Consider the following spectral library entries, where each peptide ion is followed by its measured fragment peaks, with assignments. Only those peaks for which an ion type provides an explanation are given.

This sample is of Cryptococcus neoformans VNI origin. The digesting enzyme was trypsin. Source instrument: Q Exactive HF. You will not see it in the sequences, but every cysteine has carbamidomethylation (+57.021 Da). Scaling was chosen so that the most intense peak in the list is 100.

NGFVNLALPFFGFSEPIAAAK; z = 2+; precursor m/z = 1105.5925
72.08 28 V immonium
86.10 56 L/I immonium
120.08 48 F immonium
147.11 26 y1
172.07 22 b2
218.15 39 y2
289.19 26 y3
319.14 100 b3
360.22 27 y4
418.21 44 b4
570.36 35 y6
628.31 57 b6-NH3
645.34 46 b6
699.35 38 b7-NH3
716.37 25 b7
812.43 47 b8-NH3
Probability: 90%

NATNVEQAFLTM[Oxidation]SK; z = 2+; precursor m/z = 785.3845
72.08 18 V immonium
74.06 78 T immonium
86.10 25 L/I immonium
87.06 18 a1
147.11 31 y1
158.09 55 a2
173.09 17 AT internal
186.09 100 b2
216.10 68 TN internal
234.14 30 y2
269.12 25 b3-H2O
287.13 30 b3
381.18 32 y3
383.17 18 b4-H2O
401.18 37 b4
472.25 20 a5
482.23 84 y4
483.22 23 b5-NH3
500.25 62 b5
595.31 54 y5
742.38 22 y6
813.42 18 y7
Probability: 99%